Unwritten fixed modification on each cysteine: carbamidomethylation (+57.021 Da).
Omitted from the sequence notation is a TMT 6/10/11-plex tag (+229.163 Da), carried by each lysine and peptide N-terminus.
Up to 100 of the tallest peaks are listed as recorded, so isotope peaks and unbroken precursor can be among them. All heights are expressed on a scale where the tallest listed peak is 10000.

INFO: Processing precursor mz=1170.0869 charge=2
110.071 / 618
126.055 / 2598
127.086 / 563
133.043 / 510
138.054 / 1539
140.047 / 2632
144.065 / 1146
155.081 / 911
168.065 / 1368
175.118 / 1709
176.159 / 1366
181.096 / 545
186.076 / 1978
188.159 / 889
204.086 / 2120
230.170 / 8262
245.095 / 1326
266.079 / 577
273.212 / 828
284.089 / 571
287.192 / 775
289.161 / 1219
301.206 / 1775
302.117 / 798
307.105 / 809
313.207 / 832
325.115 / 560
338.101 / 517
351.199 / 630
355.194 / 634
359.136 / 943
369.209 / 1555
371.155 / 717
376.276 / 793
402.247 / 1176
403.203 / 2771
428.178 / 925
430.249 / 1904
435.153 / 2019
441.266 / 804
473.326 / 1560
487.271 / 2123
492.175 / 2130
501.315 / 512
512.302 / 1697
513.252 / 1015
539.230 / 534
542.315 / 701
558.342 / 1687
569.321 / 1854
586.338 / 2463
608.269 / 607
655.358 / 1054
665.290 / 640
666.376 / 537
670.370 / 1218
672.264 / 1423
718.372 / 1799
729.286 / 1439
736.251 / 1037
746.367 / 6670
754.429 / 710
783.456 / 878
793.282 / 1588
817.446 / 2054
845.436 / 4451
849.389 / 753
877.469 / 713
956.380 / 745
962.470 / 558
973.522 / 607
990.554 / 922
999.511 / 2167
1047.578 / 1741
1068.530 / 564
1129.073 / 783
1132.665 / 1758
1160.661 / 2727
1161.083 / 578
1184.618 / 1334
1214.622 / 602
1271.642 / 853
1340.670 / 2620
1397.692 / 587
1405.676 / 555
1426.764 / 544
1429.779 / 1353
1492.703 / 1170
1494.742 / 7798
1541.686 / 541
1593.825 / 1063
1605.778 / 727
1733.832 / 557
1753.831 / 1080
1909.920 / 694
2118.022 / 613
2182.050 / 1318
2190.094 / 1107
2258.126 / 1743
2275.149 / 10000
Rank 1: M[+15.9949]QTQISETNVILSMDNNR
P(correct): 90%
Other candidates: none close
Modified residues: oxidation on M1
Mass error: +5.7 ppm
Explained intensity: 16%
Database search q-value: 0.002
Source protein: Keratin, type II cytoskeletal 1 (KRT1, P04264)
Position in protein: 326-343
Taxon: Homo sapiens
Peptide ends: one end was not made by the enzyme
Stretches of unproven order: M1-T3, E7-V10, L12-D15
Fragment assignments: 175.118 -> y1, 230.170 -> cleaved tag, 289.161 -> y2, 403.203 -> y3, 441.266 -> b2-64, 542.315 -> b3-64, 670.370 -> b4-64, 783.456 -> b5-64, 849.389 -> y7, 962.470 -> y8, 1214.622 -> b9-64, 1405.676 -> y12, 1426.764 -> b11-64, 1492.703 -> y13, 1605.778 -> y14, 1733.832 -> y15

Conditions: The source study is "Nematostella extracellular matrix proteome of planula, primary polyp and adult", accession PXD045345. The biological material was derived from Nematostella vectensis. Proteins were digested with trypsin. For these measurements the instrument was Q Exactive.